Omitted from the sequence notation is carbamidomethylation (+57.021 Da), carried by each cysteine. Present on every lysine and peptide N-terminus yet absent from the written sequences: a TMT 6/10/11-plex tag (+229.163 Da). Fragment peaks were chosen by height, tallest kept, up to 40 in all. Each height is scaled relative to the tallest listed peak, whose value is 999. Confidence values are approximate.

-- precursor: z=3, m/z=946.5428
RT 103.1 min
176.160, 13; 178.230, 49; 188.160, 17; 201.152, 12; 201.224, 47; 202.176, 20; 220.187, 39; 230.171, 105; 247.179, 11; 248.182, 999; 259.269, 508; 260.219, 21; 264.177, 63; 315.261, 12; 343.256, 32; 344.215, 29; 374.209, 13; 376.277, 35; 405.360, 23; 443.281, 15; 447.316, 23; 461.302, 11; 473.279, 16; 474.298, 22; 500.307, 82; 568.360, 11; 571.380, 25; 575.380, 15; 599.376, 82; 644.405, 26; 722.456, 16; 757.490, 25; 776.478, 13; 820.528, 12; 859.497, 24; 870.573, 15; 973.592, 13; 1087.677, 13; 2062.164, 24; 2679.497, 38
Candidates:
* LMLGILAGRPFYSAVAGDESIAK	0.90
Modified residues: only the fixed ones
Molecular formula: C124[13C]8H215N29[15N]2O35S
Calculated mass: 2836.5927 Da
Intensity explained: 13%
Cleavages seen: 8 of 22
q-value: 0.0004
From protein: 3-phosphoshikimate 1-carboxyvinyltransferase (aroA, P20691)
Position in protein: 96-118
Organism: Bacillus subtilis
Measured neutral mass: 2836.607 Da
Order not fixed by the main ion series: L3-G4, A7-D18, E19-I21
Peaks accounted for: [(376.277, "y1+"), (447.316, "y2+"), (776.478, "y5+"), (343.256, "b1+"), (474.298, "b2+"), (644.405, "b4+"), (757.490, "b5+"), (870.573, "b6+"), (2062.164, "b18+"), (315.261, "a1+"), (230.171, "tag ion")]

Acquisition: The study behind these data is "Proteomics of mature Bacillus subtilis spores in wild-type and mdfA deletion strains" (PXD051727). Derived from Bacillus subtilis PY79. The sample: strain: PY79; material: mature spores; extract: high pH reversed-phase peptide fraction; fraction: 8. The protease here was trypsin. Acquisition was done on Orbitrap Fusion.